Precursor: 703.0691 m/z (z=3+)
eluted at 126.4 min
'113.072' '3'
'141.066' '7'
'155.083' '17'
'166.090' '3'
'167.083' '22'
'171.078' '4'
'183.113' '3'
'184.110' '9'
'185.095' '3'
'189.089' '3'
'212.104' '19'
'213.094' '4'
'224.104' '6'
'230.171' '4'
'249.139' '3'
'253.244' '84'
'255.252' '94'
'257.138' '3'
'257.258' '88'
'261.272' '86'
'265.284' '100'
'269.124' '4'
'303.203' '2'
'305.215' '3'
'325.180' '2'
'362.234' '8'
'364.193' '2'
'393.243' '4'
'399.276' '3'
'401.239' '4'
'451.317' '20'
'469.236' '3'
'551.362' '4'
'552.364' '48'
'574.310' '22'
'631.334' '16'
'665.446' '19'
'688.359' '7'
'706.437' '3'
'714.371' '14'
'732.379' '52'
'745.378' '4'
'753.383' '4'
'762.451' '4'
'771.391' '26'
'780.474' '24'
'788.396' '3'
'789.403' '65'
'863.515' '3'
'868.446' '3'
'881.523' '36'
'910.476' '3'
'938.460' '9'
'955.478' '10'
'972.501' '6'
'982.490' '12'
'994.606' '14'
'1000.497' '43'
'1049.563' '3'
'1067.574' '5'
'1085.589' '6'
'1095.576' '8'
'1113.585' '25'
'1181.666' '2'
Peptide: [TMTpro]-GPDGTGPNILTDITK[TMTpro] (99%)
PTMs: a TMTpro tag on the N-terminus and a TMTpro tag on K15 | Molecular formula: C80[13C]14H157N19[15N]4O30 | Calculated monoisotopic mass: 2106.1818 Da | Error: +1.8 ppm | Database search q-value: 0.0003 | Neutral mass: 2106.185 Da | Cleavage: one end was not made by the enzyme | Residues whose order the peaks leave open: P2-D3, P7-N8
Labelled peaks: 212.104 = int PN, 269.124 = int GPN, 305.215 = whole tag, 362.234 = b1, 451.317 = y1, 552.364 = y2, 574.310 = b3, 631.334 = b4, 665.446 = y3, 714.371 = b5-H2O, 732.379 = b5, 771.391 = b6-H2O, 780.474 = y4, 789.403 = b6, 863.515 = y5-H2O, 868.446 = b7-H2O, 881.523 = y5, 972.501 = a8, 982.490 = b8-H2O, 994.606 = y6, 1000.497 = b8, 1085.589 = a9, 1095.576 = b9-H2O, 1113.585 = b9

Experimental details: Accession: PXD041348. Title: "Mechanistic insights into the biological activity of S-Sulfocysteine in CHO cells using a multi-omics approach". The material is from Cricetulus griseus. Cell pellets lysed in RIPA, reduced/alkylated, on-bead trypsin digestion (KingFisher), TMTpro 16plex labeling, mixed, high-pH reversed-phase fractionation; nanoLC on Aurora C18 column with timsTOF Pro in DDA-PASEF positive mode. The sample: run type: fraction series; strain: CHO-K1 GS; material: cells; extract: tryptic peptides, high pH reversed-phase fraction; fraction: fraction 3. Proteins were cut into peptides with trypsin. Analysis was carried out on timsTOF Pro.